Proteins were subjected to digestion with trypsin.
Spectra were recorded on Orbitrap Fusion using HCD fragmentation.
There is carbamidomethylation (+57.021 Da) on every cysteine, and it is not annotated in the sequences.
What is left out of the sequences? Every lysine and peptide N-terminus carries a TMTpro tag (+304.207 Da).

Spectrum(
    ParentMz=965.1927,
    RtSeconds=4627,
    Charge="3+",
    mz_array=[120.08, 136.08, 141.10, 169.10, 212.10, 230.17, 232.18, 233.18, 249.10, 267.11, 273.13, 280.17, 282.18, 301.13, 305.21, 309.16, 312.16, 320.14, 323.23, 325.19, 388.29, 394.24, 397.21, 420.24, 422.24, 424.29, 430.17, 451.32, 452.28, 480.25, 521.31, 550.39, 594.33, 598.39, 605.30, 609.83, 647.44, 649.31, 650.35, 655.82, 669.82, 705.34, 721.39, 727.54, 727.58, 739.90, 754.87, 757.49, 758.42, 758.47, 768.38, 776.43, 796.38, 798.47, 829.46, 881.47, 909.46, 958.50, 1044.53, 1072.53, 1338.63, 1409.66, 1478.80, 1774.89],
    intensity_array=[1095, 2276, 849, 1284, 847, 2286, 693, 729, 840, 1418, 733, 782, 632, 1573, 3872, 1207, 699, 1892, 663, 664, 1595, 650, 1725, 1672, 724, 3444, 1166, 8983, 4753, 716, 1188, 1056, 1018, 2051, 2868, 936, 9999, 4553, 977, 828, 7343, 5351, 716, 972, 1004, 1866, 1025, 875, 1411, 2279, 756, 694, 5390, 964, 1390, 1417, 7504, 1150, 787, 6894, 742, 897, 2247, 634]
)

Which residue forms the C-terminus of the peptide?
Lysine (K)

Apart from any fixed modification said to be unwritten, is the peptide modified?
No, nothing to report.

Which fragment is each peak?
y1 +K = 451.32, y2 +V = 550.39, y3 +P = 647.44, b1 +D = 420.24, b3 +ND = 649.31, b4 +F = 796.38, b5 +I = 909.46, b6 +Y = 1072.53, b7 2+ +H = 605.30, b8 +E = 1338.63, b8 2+ = 669.82, b9 +A = 1409.66, b9 2+ = 705.34, b10 2+ +V = 754.87, y4-H2O = 757.49, y4-NH3 = 758.47, a4 = 768.38, a5 = 881.47, a6 = 1044.53, internal-PA-CO = 141.10, internal-PA = 169.10, internal-HE-H2O = 249.10, internal-HE = 267.11, internal-YH-CO = 273.13, internal-PAL = 282.18, internal-YH = 301.13, internal-QPV = 325.19, internal-EAVP = 397.21, internal-YHE = 430.17, imm. F = 120.08, imm. Y = 136.08, tag ion = 305.21

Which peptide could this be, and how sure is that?
DNDFIYHEAVPALDTLQPVK
P(correct): 99%

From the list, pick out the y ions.
y1, y2 and y3.

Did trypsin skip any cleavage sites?
Zero missed sites.

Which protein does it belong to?
Tyrosine-protein phosphatase non-receptor type 23 (Ptpn23, O88902), residues 140 to 159.